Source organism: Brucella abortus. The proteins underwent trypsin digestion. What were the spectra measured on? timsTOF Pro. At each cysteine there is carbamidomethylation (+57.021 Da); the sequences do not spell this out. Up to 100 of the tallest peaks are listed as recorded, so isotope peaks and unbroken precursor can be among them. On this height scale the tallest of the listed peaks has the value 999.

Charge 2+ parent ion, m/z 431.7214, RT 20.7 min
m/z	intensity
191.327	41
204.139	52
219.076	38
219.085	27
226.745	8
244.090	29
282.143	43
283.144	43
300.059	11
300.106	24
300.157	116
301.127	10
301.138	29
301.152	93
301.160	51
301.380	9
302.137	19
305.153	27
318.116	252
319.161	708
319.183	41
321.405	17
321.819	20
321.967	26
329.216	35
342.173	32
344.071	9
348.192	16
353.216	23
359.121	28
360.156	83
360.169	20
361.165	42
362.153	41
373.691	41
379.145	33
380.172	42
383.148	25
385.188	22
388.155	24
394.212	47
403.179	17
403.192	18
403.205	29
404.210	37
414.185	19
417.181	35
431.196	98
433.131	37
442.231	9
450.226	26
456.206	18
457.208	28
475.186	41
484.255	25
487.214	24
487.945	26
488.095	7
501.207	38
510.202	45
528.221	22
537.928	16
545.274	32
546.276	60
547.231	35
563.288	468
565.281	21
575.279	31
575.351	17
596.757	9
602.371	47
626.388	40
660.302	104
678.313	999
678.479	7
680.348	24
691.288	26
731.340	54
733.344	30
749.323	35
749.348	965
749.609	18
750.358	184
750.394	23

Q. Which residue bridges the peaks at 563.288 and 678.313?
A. Here the gap is 115.025, a match for aspartate (D) with its residue mass of 115.027.

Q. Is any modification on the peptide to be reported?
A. None to report.

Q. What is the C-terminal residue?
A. Lysine (K)

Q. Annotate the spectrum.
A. {"282.143": "y_5^2", "300.157": "b_3", "301.152": "y_3-H2O", "302.137": "y_3-NH3", "319.161": "y_3", "360.156": "int(DMI)", "417.181": "int(MIDG)", "431.196": "int(ADMI)", "475.186": "int(DMID)", "545.274": "y_5-H2O", "563.288": "y_5", "660.302": "y_6-H2O", "678.313": "y_6", "731.340": "y_7-H2O", "749.348": "y_7", "750.358": "y_7 isotope"}

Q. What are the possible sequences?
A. LADMIDGK
How sure: 0.98
Lower-ranked matches: -

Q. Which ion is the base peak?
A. Peak m/z 678.313 -> y_6: the last 6 residues (DMIDGK), charge 1+.

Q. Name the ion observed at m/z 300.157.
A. What appears at m/z 300.157 is b_3, namely the first 3 residues (LAD), charge 1+.

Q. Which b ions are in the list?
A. b3.

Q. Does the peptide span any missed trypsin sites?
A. Zero missed sites.